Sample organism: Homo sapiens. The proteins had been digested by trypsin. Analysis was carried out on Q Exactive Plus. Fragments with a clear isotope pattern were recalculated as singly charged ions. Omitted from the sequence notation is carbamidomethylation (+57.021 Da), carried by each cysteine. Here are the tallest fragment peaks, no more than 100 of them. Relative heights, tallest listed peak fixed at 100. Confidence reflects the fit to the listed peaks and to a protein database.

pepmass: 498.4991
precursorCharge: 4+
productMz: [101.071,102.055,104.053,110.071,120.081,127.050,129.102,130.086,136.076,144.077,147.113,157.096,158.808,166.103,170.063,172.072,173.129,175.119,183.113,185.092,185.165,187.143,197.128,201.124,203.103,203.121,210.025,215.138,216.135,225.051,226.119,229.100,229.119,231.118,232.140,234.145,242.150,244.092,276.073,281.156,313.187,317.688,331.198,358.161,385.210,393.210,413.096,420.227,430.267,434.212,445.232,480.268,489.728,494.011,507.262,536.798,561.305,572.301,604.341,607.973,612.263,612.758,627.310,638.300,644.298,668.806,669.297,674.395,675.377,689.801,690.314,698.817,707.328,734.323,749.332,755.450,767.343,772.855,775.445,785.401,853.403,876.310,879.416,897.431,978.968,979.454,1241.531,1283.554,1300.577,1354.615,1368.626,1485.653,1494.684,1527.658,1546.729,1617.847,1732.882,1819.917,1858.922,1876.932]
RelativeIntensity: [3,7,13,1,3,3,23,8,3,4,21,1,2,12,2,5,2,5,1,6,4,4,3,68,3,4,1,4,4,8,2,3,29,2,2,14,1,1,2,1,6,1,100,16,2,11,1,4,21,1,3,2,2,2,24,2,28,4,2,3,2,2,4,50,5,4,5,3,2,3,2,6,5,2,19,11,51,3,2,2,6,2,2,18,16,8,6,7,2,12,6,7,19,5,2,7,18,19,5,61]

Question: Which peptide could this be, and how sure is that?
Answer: NGSDDQDKKVETLMVPSK (secure, 99%)

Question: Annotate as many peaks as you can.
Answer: 147.113: y1, 234.145: y2, 331.198: y3, 166.103: y3++, 430.267: y4, 561.305: y5, 281.156: y5++, 674.395: y6, 775.445: y7, 1617.847: y14, 1732.882: y15, 1819.917: y16, 1876.932: y17, 172.072: b2, 879.416: b16++, 129.102: y1-H2O, 130.086: y1-NH3, 216.135: y2-H2O, 313.187: y3-H2O, 157.096: y3-H2O++, 1858.922: y17-H2O, 1300.577: b12-NH3, 707.328: b13-NH3++, 772.855: b14-NH3++, 144.077: a2, 101.071: Q immonium, 102.055: E immonium, 104.053: M immonium

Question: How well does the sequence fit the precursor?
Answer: With a calculated m/z of 498.4992, the error comes to -0.2 ppm.

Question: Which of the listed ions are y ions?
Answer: y1, y2, y3, y4, y5, y6, y7, y14, y15, y16 and y17.

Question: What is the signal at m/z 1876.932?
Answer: The peak at m/z 1876.932 is assigned to y17, which represents the last 17 residues (GSDDQDKKVETLMVPSK), charge 1+.

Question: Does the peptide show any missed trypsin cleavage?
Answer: missed=2; after K8 and K9.